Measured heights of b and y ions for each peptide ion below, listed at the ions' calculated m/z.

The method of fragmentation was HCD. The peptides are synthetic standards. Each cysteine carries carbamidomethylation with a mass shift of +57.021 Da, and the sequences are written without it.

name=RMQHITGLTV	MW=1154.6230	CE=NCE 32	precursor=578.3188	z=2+
[110.071,6.0] "Imm-H"; [118.086,6.0] "y_1"; [219.134,36.0] "y_2"; [333.679,15.0] "b_5^2+"; [384.203,21.0] "b_6^2+"; [412.713,100.0] "b_7^2+"; [416.207,9.0] "b_3"; [469.255,12.0] "b_8^2+";
[519.779,4.0] "b_9^2+"; [553.266,53.0] "b_4"; [666.350,24.0] "b_5"; [740.430,3.0] "y_7"; [767.398,9.0] "b_6"; [824.420,29.0] "b_7"; [937.504,21.0] "b_8"

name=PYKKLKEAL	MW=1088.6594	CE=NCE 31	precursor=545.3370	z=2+
[132.102,28.0] "y_1"; [203.139,21.0] "y_2"; [261.123,39.0] "b_2"; [332.182,6.0] "y_3"; [379.750,8.0] "b_6^2+"; [389.218,10.0] "b_3"; [415.279,12.0] "y_7^2+"; [444.271,17.0] "b_7^2+";
[460.277,25.0] "y_4"; [479.790,67.0] "b_8^2+"; [496.811,44.0] "y_8^2+"; [573.361,18.0] "y_5"; [630.397,14.0] "b_5"; [701.456,63.0] "y_6"; [829.551,100.0] "y_7"; [887.535,11.0] "b_7";
[992.614,36.0] "y_8"

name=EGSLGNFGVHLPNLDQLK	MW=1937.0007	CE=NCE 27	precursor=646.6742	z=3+
[147.113,3.0] "y_1"; [187.071,1.0] "b_2"; [274.103,5.0] "b_3"; [388.255,2.0] "y_3"; [414.235,2.0] "y_7^2+"; [539.306,8.0] "y_9^2+"; [617.351,15.0] "y_11^2+"; [690.885,20.0] "y_12^2+";
[747.907,20.0] "y_13^2+"; [776.418,100.0] "y_14^2+"; [827.462,17.0] "y_7"; [832.960,13.0] "y_15^2+"; [876.476,9.0] "y_16^2+"; [904.986,6.0] "y_17^2+"; [940.546,4.0] "y_8"; [1077.605,5.0] "y_9"

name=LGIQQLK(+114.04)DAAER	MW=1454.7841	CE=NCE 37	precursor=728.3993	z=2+
[171.113,20.0] "b_2"; [175.119,49.0] "y_1"; [284.197,14.0] "b_3"; [304.162,14.0] "y_2"; [375.199,23.0] "y_3"; [402.204,3.0] "y_6^2+"; [412.255,15.0] "b_4"; [446.236,100.0] "y_4";
[458.746,5.0] "y_7^2+"; [540.314,6.0] "b_5"; [561.263,90.0] "y_5"; [803.401,97.0] "y_6"; [916.485,100.0] "y_7"; [1044.543,85.0] "y_8"; [1172.602,45.0] "y_9"; [1285.686,4.0] "y_10";
[1342.707,7.0] "y_11"

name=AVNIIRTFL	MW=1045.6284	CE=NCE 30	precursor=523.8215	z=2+
[132.102,5.0] "y_1"; [171.113,26.0] "b_2"; [279.170,3.0] "y_2"; [285.156,31.0] "b_3"; [381.747,1.0] "y_6^2+"; [398.240,6.0] "b_4"; [438.769,2.0] "y_7^2+"; [488.303,1.0] "y_8^2+";
[536.319,18.0] "y_4"; [649.403,71.0] "y_5"; [667.425,4.0] "b_6"; [762.487,27.0] "y_6"; [768.473,6.0] "b_7"; [876.530,100.0] "y_7"; [915.541,6.0] "b_8"

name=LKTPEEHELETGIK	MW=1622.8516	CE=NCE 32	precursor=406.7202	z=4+
[147.113,100.0] "y_1"; [209.637,12.0] "y_4^2+"; [242.186,62.0] "b_2"; [260.197,25.0] "y_2"; [317.218,74.0] "y_3"; [343.234,26.0] "b_3"; [418.219,9.0] "b_7^2+"; [418.266,74.0] "y_4";
[427.882,3.0] "y_11^3+"; [463.751,11.0] "y_8^2+"; [482.740,32.0] "b_8^2+"; [528.272,3.0] "y_9^2+"; [539.282,13.0] "b_9^2+"; [547.309,14.0] "y_5"; [592.793,2.0] "y_10^2+"; [641.320,24.0] "y_11^2+";
[660.393,10.0] "y_6"; [682.838,9.0] "b_12^2+"; [691.844,9.0] "y_12^2+"; [698.372,4.0] "b_6"; [789.435,13.0] "y_7"; [835.431,8.0] "b_7"; [926.494,2.0] "y_8"; [964.473,10.0] "b_8";
[1055.537,3.0] "y_9"

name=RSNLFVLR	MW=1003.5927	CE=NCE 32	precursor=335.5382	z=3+
[175.119,82.0] "y_1"; [244.140,20.0] "b_2"; [288.203,43.0] "y_2"; [358.183,100.0] "b_3"; [387.271,76.0] "y_3"; [471.267,39.0] "b_4"; [534.340,31.0] "y_4"; [618.336,4.0] "b_5"